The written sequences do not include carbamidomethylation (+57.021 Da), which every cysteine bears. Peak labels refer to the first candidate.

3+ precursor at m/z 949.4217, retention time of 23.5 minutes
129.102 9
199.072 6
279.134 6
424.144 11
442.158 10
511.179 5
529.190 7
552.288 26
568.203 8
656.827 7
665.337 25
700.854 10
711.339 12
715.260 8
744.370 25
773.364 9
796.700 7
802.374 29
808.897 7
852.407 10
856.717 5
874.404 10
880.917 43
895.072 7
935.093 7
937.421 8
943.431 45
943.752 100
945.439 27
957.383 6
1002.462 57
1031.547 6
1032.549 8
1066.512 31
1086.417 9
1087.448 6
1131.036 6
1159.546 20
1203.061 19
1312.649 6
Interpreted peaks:
279.134  y2
552.288  y9++
665.337  y11++
700.854  y12++
744.370  y13++
808.897  y14++
852.407  y15++
880.917  y16++
945.439  y17++
1002.462  y18++
1066.512  y19++
1131.036  y20++
1159.546  y21++
1203.061  y22++
874.404  y24+++
442.158  b4
529.190  b5
715.260  b7
957.383  b9
1086.417  b10
1312.649  y11-NH3
656.827  y11-NH3++
424.144  b4-H2O
511.179  b5-H2O
568.203  b6-H2O
943.431  parent-H2O+++
943.752  parent-NH3+++
Call: [Gln->pyro-Glu]-QNSESGEKNEGSESAPEGQAQQRRPY
How sure: 0.99
PTMs: cyclisation to pyroglutamate on the N-terminus
Chemical formula: C114H176N38O48
Calculated monoisotopic mass: 2845.2499 Da
Matched intensity: 82%
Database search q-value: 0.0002
Order taken from the database: Q1-N2, S3-E4, P16-E17, G18-R24, P25-Y26

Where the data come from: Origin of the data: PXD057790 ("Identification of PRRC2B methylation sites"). The sample under study is from Homo sapiens. Sample conditions: strain: HEK 293T; extract: chymotrypsin digest. The protein sample was treated with chymotrypsin for digestion. Instrument: Q Exactive; fragmentation: HCD.